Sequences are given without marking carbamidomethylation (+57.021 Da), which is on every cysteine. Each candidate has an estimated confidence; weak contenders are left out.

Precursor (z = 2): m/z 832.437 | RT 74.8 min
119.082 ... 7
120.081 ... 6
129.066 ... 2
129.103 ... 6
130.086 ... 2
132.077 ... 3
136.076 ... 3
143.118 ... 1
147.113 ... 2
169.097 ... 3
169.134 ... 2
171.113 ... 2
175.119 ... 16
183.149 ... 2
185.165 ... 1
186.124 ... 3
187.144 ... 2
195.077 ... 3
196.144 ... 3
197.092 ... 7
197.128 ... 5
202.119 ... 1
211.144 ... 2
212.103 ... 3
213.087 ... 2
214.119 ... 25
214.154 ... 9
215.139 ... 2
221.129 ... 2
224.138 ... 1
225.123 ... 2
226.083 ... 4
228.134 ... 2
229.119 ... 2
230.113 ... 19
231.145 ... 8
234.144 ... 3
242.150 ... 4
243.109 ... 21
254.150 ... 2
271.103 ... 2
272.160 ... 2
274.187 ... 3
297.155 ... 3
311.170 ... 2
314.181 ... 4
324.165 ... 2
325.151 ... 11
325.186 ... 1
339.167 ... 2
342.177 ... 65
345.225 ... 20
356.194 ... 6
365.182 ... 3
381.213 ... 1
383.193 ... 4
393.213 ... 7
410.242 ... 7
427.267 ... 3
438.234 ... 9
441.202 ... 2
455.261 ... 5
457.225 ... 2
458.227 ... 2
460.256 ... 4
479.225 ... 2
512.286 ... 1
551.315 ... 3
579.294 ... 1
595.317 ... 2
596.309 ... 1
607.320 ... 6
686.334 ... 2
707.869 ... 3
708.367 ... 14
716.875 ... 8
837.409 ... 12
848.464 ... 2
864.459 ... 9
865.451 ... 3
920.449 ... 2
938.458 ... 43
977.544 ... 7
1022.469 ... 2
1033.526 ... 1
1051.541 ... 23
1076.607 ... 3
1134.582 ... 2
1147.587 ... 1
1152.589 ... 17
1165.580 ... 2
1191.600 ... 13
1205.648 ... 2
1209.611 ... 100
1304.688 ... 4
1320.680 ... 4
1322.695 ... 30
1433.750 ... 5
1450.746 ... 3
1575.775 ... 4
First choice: VNQIGTLTETFDAVR (very strong)
Theoretical neutral mass: 1662.8577 Da
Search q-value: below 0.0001
Residues the ladder does not order: V1-N2
Peak labels: 120.081 (F immonium); 143.118 (internal IG-CO); 171.113 (internal IG); 175.119 (y1+); 186.124 (a2+); 187.144 (internal TL-CO); 197.092 (b2-NH3+); 197.128 (internal TL-H2O); 214.119 (b2+); 214.154 (internal QI-CO); 215.139 (internal TL); 242.150 (internal QI); 243.109 (internal NQ); 254.150 (internal IGT-H2O); 272.160 (internal IGT); 274.187 (y2+); 314.181 (a3+); 324.165 (b3-H2O+); 325.151 (b3-NH3+); 342.177 (b3+); 345.225 (y3+); 356.194 (internal NQI); 427.267 (a4+); 438.234 (b4-NH3+); 455.261 (b4+); 460.256 (y4+); 512.286 (b5+); 595.317 (b6-H2O+); 596.309 (b6-NH3+); 607.320 (y5+); 708.367 (y6+); 716.875 (y13-H2O++); 837.409 (y7+); 920.449 (y8-H2O+); 938.458 (y8+); 1033.526 (y9-H2O+); 1051.541 (y9+); 1134.582 (y10-H2O+); 1152.589 (y10+); 1191.600 (y11-H2O+); 1209.611 (y11+); 1304.688 (y12-H2O+); 1322.695 (y12+); 1450.746 (y13+)
Likely also present: TQLDEVLGQQIGFSK (2+), giving 147.113 (y1+); 230.113 (b2+); 234.144 (y2+); 381.213 (y3+); 458.227 (b4+); 551.315 (y5+); 686.334 (b6+); 864.459 (y8+); 977.544 (y9+); 1076.607 (y10+); 1205.648 (y11+); 1320.680 (y12+)

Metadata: The sample was taken from Myxococcus xanthus DK 1622. Sample details: strain: DK1622 derivative. Protease for the digest: trypsin. Spectra from Q Exactive.